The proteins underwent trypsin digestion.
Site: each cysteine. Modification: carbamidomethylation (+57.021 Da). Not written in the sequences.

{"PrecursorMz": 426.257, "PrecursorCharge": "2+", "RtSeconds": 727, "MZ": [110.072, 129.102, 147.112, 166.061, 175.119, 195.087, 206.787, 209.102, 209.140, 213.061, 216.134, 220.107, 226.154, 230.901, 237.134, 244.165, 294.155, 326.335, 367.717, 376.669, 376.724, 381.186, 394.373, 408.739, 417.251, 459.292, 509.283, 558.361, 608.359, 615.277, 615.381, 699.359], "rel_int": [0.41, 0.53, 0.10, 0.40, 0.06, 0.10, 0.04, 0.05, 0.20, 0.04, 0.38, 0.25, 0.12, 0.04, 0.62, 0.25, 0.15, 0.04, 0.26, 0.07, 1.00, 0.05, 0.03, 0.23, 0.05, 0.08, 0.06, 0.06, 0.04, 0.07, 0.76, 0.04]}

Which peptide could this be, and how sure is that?
VHGVSKPK
P(correct): 0.99

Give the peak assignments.
- Imm-H, 110.072
- y1-H2O, 129.102
- y1, 147.112
- internal HG, 195.087
- a2, 209.140
- internal SK, 216.134
- y2-H2O, 226.154
- b2, 237.134
- y2, 244.165
- b3, 294.155
- y7-H2O++, 367.717
- y7++, 376.724
- internal HGVS, 381.186
- precursor-H2O++, 417.251
- y4, 459.292
- y5, 558.361
- y6, 615.381

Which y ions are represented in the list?
y1, y2, y4, y5, y6 and y7.